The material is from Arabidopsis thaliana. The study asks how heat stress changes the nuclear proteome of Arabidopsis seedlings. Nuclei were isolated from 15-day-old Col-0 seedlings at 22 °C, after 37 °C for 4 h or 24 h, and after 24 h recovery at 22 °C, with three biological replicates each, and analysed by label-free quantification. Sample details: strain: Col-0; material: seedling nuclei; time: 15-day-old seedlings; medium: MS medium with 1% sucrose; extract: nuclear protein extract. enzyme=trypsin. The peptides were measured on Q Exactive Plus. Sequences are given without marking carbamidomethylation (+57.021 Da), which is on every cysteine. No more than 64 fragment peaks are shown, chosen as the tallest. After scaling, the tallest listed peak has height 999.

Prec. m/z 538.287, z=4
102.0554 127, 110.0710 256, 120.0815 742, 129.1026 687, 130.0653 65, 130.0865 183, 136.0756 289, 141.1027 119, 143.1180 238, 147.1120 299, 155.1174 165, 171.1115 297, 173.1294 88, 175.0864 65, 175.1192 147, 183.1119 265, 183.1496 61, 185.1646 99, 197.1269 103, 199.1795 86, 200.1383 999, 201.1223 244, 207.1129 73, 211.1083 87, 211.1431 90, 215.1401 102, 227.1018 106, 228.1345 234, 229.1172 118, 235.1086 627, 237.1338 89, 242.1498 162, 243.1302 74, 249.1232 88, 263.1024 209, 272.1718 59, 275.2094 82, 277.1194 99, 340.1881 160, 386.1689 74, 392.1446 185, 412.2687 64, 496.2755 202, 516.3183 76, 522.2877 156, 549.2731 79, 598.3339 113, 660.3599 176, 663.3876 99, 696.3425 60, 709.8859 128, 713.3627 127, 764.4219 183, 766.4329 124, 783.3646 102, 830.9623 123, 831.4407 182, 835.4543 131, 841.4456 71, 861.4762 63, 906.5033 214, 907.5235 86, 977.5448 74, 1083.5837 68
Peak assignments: E immonium 102.0554 | H immonium 110.0710 | F immonium 120.0815 | y1-H2O 129.1026 | y1-NH3 130.0865 | y1 147.1120 | a2 200.1383 | b2-NH3 211.1083 | b2 228.1345 | y2 275.2094 | int. DFE 392.1446 | y3 412.2687 | y5 598.3339 | y11 2+ 660.3599 | y6-NH3 696.3425 | y12 2+ 709.8859 | y6 713.3627 | y13 2+ 766.4329 | y14 2+ 830.9623 | b7 831.4407 | y7 841.4456 | y9 1083.5837
Leading candidate: NLDFELVHVELKDGEHKK (secure)
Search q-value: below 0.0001; Neutral mass: 2149.119 Da; Order taken from the database: N1-L2, D3-F4, H8-V9, E10-L11, G14-E15
Likely interfering peptide: VAAATFIIDR/2 at m/z 538.81, with y1 175.1192 | b3 242.1498 | y4 516.3183 | y5 663.3876 | y8 906.5033 | y9 977.5448